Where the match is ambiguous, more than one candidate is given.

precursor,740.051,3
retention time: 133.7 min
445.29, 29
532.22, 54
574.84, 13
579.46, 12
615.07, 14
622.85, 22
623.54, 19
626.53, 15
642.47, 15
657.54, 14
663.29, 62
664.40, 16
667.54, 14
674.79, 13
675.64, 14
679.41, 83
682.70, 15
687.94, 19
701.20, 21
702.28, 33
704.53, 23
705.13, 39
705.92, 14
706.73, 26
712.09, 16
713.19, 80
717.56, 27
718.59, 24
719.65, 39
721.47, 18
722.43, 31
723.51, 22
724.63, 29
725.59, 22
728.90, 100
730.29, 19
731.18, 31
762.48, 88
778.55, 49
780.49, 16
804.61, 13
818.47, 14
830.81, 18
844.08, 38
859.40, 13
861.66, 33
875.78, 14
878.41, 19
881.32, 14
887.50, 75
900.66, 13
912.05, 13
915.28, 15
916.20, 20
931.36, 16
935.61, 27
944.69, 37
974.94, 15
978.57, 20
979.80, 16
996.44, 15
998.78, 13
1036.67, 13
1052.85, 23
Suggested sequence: SINIDPEKFAELVVMSNPSK
Est. probability: 90%
Formula: C98H160N24O32S | Calculated mass: 2217.1351 Da | Matched intensity: 41% | Bond coverage: 8 of 19 | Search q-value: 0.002 | Organism: Staphylococcus aureus
Identified fragments:
445.29, 29 y4
532.22, 54 y5
574.84, 13 none
579.46, 12 none
615.07, 14 none
622.85, 22 b11^2
623.54, 19 none
626.53, 15 none
642.47, 15 none
657.54, 14 none
663.29, 62 y6
664.40, 16 y6 isotope
667.54, 14 none
674.79, 13 none
675.64, 14 none
679.41, 83 b12^2
682.70, 15 none
687.94, 19 none
701.20, 21 none
702.28, 33 none
704.53, 23 none
705.13, 39 none
705.92, 14 none
706.73, 26 none
712.09, 16 none
713.19, 80 none
717.56, 27 none
718.59, 24 none
719.65, 39 none
721.47, 18 none
722.43, 31 none
723.51, 22 none
724.63, 29 none
725.59, 22 none
728.90, 100 b13^2
730.29, 19 none
731.18, 31 none
762.48, 88 y7
778.55, 49 b14^2
780.49, 16 none
804.61, 13 none
818.47, 14 none
830.81, 18 none
844.08, 38 b15^2
859.40, 13 none
861.66, 33 y8
875.78, 14 none
878.41, 19 none
881.32, 14 none
887.50, 75 b16^2
900.66, 13 none
912.05, 13 none
915.28, 15 none
916.20, 20 none
931.36, 16 none
935.61, 27 none
944.69, 37 b17^2
974.94, 15 none
978.57, 20 none
979.80, 16 none
996.44, 15 none
998.78, 13 none
1036.67, 13 b19^2
1052.85, 23 none

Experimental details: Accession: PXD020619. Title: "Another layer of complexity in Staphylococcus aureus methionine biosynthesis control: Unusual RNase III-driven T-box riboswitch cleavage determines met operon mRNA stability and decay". Organism of origin: Staphylococcus aureus subsp. aureus str. Newman. Experimental condition: strain: Newman; material: cells; medium: chemically defined medium without methionine; treatment: methionine addition after methionine deprivation; dose: 10 mM methionine; time: 60 min after methionine addition; method: Orbitrap Elite, label-free. Enzyme used for proteolysis: trypsin. Which fragmentation method? CID. The fragment scans are low resolution (about ±0.5 m/z).